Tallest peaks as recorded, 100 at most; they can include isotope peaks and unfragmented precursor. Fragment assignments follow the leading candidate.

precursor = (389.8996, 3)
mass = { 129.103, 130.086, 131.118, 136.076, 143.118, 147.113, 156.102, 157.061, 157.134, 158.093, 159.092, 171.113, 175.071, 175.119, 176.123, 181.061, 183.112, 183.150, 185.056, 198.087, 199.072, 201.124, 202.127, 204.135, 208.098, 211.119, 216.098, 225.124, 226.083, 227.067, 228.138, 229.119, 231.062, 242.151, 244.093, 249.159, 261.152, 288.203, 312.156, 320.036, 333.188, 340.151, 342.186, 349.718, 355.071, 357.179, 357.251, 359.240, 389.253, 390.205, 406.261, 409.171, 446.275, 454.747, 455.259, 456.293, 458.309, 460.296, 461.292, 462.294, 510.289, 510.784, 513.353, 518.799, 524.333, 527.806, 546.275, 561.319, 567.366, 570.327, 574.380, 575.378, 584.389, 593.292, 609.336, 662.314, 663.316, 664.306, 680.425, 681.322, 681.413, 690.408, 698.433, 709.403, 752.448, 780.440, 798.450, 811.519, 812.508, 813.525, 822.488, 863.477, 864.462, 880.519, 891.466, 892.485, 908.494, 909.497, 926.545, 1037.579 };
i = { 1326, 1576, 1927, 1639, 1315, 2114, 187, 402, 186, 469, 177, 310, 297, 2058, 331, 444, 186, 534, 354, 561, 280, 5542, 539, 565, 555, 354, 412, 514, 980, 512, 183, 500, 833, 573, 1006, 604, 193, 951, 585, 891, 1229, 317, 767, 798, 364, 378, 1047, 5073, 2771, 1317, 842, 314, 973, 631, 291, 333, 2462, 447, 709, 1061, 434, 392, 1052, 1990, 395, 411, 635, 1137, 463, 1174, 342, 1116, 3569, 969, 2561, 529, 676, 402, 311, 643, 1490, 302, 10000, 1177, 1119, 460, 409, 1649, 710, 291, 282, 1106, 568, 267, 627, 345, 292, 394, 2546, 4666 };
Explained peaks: y1 +K at 147.11; y3 +PI at 357.25; y4 +R at 513.35; y5 +A at 584.39; y6 +N at 698.43; y6 2+ at 349.72; y7 +I at 811.52; y7 2+ at 406.26; y8 +D at 926.55; y9 2+ +Q at 527.81; b2 +LQ at 242.15; b3 +D at 357.18; b8 at 908.49; b8 2+ at 454.75; y1-H2O at 129.10; y1-NH3 at 130.09; y5-NH3 at 567.37; y6-NH3 at 681.41; y8-NH3 2+ at 455.26; y9-NH3 at 1037.58; y9-H2O 2+ at 518.80; b2-NH3 at 225.12; b3-NH3 at 340.15; b8-NH3 at 891.47
First choice: LQDINARPIK
Estimated confidence: confident
Other candidates: none found
Mods: none | Calculated mass: 1166.6772 Da | Precursor error: -0.2 ppm | Backbone bonds with an ion: 9 of 9 | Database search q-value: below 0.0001 | Measured neutral mass: 1166.677 Da

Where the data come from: Organisms in this study: Spodoptera frugiperda and Trichoplusia ni. The sample: strain: High Five; material: cells; extract: tryptic peptides, high pH reversed-phase prefractionated; method: MaxQuant Andromeda peak list, HCD FTMS. enzyme=trypsin. Where isotope peaks gave a fragment's charge, it was converted to its singly charged m/z.